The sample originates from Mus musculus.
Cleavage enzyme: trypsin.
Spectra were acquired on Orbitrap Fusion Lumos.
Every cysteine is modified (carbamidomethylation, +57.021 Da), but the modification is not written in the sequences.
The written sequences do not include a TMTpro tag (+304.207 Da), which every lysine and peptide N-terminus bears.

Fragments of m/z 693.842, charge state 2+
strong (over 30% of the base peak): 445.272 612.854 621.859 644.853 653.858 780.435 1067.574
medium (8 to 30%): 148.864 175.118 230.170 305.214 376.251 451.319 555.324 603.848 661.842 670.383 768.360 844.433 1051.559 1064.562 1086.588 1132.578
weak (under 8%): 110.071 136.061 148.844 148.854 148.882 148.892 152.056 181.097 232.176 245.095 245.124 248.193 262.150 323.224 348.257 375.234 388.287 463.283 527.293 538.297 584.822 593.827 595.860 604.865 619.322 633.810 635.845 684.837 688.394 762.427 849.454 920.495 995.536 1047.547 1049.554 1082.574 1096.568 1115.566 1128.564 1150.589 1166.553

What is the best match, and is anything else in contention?
AS(ph)PQPM(ox)ISR
Certainty: 99%

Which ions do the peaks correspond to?
m/z 175.118: y1
m/z 245.124: y2-17
m/z 262.150: y2
m/z 305.214: cleaved tag
m/z 348.257: a1
m/z 375.234: y3
m/z 376.251: b1
m/z 445.272: b2-98
m/z 555.324: y5-64
m/z 619.322: y5
m/z 644.853: prec-98(2+)
m/z 661.842: prec-64(2+)
m/z 670.383: b4-98
m/z 684.837: prec-18(2+)
m/z 768.360: b4
m/z 780.435: y7-64
m/z 844.433: y7

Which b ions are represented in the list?
b1 and b4.